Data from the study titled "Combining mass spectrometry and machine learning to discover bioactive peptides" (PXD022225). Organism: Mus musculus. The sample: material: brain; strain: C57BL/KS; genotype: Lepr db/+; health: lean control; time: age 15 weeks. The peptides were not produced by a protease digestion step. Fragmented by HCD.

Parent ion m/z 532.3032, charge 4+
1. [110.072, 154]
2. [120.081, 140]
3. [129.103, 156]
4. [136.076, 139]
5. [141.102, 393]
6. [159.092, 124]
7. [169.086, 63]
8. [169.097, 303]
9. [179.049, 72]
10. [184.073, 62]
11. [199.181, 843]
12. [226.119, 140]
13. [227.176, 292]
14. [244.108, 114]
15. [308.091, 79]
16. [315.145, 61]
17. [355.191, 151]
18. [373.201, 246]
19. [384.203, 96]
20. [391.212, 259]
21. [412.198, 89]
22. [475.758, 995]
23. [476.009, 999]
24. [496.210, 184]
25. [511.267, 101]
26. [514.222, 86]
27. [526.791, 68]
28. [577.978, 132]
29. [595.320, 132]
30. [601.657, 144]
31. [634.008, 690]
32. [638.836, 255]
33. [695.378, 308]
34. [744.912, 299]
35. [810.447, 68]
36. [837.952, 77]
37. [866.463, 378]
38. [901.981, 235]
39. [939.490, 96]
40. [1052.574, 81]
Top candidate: LLPAGWVLSHLESYKKRE
Assignment confidence: 0.99
Matched intensity: 83%; Species: Mus musculus; Neutral mass: 2125.184 Da; Residues the ladder does not order: S13-E18
Assignments:
- imm. H, 110.072
- imm. Y, 136.076
- internal PA-CO, 141.102
- imm. W, 159.092
- internal PA, 169.097
- a2, 199.181
- internal PAG, 226.119
- b2, 227.176
- internal GW, 244.108
- internal AGW, 315.145
- internal PAGW, 412.198
- y16⁴⁺, 475.758
- y16⁴⁺ M+1, 476.009
- internal PAGWV, 511.267
- y8²⁺, 526.791
- y14³⁺, 577.978
- y9²⁺, 595.320
- y15³⁺, 601.657
- y16³⁺, 634.008
- y10²⁺, 638.836
- y11²⁺, 695.378
- y12²⁺, 744.912
- y6, 810.447
- y13²⁺, 837.952
- y14²⁺, 866.463
- y15²⁺, 901.981
- y7, 939.490
- y8, 1052.574